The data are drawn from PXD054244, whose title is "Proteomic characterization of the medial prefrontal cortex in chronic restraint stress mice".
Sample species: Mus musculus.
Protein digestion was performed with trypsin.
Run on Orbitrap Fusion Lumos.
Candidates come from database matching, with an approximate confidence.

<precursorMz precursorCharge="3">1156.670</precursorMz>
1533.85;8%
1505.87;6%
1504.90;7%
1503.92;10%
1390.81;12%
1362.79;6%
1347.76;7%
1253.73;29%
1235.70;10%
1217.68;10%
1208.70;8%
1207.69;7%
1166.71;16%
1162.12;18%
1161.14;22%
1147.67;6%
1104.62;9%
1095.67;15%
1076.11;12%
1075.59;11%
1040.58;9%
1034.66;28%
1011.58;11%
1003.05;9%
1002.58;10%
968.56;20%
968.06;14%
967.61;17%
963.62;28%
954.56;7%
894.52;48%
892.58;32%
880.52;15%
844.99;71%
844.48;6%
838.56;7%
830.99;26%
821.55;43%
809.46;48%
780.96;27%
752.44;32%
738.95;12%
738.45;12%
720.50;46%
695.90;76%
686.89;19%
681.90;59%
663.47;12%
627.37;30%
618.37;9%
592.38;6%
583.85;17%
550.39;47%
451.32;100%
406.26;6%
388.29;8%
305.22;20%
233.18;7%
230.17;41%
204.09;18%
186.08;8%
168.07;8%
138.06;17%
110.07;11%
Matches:
- (tmtpro)-TK(tmtpro)EQASHLGGAVFSGAGNIAAATGLVK(tmtpro) | near certain
Modified residues: a TMTpro tag on the N-terminus, a TMTpro tag on K2 and a TMTpro tag on K27
Elemental formula: C135[13C]21H258N36[15N]6O45
Calculated mass: 3466.9718 Da
Explained intensity: 72%
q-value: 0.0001
Residues whose order the peaks leave open: G15-A16, G17-N18
Labelled peaks: 451.32: y(1); 550.39: y(2); 663.47: y(3); 720.50: y(4); 821.55: y(5); 892.58: y(6); 963.62: y(7); 1034.66: y(8); 954.56: y(18)^2+; 406.26: b(1); 838.56: b(2); 967.61: b(3); 1095.67: b(4); 1166.71: b(5); 583.85: b(5)^2+; 1253.73: b(6); 627.37: b(6)^2+; 1390.81: b(7); 695.90: b(7)^2+; 752.44: b(8)^2+; 780.96: b(9)^2+; 809.46: b(10)^2+; 844.99: b(11)^2+; 894.52: b(12)^2+; 968.06: b(13)^2+; 1011.58: b(14)^2+; 1075.59: b(16)^2+; 1161.14: b(18)^2+; 1217.68: b(19)^2+; 1235.70: b(6)-H2O; 618.37: b(6)-H2O^2+; 686.89: b(7)-H2O^2+; 1003.05: b(14)-NH3^2+; 110.07: imm(H); 305.22: cleaved tag; 968.56: b(13)^2+ M+1